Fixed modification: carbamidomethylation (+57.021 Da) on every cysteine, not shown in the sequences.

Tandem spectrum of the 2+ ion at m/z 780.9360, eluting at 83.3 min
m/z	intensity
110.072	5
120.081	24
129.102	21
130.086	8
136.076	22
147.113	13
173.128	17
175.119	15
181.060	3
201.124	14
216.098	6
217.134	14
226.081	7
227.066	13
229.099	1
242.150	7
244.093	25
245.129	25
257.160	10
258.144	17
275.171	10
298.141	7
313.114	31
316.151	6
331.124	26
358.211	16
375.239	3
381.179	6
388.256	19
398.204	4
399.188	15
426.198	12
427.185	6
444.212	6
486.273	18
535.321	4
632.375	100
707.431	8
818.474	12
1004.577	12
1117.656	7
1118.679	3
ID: QDSLLSVSVPFLQK
ID confidence: secure, 99%
Alternative assignments: nothing close
Modifications: none; Monoisotopic mass: 1559.8559 Da; Mass error: +1.0 ppm; Backbone bonds with an ion: 10 of 13
Marked peaks: imm F 120.08; y1-H2O 129.10; y1-NH3 130.09; y1 147.11; int. SL-CO 173.13; int. SL 201.12; a2 216.10; int. PF-CO 217.13; b2-H2O 226.08; b2-NH3 227.07; int. LQ 242.15; b2 244.09; int. PF 245.13; y2-H2O 257.16; y2-NH3 258.14; y2 275.17; int. DSL-H2O 298.14; b3-H2O 313.11; int. DSL 316.15; b3 331.12; int. PFL 358.21; y3 388.26; b4-H2O 426.20; b4-NH3 427.19; b4 444.21; int. PFLQ 486.27; y4 535.32; y5 632.38; y7 818.47; y9 1004.58; y10 1117.66

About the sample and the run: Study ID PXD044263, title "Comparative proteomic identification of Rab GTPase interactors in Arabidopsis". The analysed material came from Arabidopsis thaliana. Recorded for this sample: strain: Col-0; material: roots; treatment: naphthyl acetic acid; dose: 5 µM; time: 3 days after treatment (17 days growth); medium: 0.3x Murashige and Skoog, 1% sucrose, liquid; extract: anti-GFP co-immunoprecipitation of crosslinked microsomes. The digest was prepared with trypsin. Instrument for these spectra: Q Exactive.